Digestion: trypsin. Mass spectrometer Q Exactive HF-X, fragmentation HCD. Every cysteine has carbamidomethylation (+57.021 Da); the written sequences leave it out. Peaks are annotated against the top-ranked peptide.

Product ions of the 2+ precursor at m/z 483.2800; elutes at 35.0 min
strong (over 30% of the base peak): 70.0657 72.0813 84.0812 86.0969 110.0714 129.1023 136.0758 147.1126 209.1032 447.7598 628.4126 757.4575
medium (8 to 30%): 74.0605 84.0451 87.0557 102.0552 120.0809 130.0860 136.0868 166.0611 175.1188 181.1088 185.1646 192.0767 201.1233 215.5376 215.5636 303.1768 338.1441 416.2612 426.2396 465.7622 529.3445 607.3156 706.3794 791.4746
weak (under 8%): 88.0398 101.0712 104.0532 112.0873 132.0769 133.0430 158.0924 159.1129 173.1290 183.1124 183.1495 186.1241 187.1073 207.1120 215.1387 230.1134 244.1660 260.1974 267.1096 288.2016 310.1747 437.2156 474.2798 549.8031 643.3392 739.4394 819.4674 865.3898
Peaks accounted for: 209.1032 [b2], 86.0969 [immonium L/I], 757.4575 [y7], 72.0813 [immonium V], 110.0714 [immonium H], 628.4126 [y6], 447.7598 [y8(2+)], 338.1441 [b3], 175.1188 [y1], 181.1088 [a2], 529.3445 [y5], 84.0451 [immonium E-18], 102.0552 [immonium E], 416.2612 [y4], 303.1768 [y3], 158.0924 [y1-17], 437.2156 [b4], 267.1096 [internal HE], 112.0873 [immonium R-17], 739.4394 [y7-18]
Assignment: AHEVLLAGR
How sure: 99%
Modifications: none
Chemical formula: C42H72N14O12
Calculated monoisotopic mass: 964.5454 Da
Precursor mass error: +0.0 ppm
Bonds covered: 7 of 8
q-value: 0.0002
Measured neutral mass: 964.545 Da
Order not shown by the fragments: A7-G8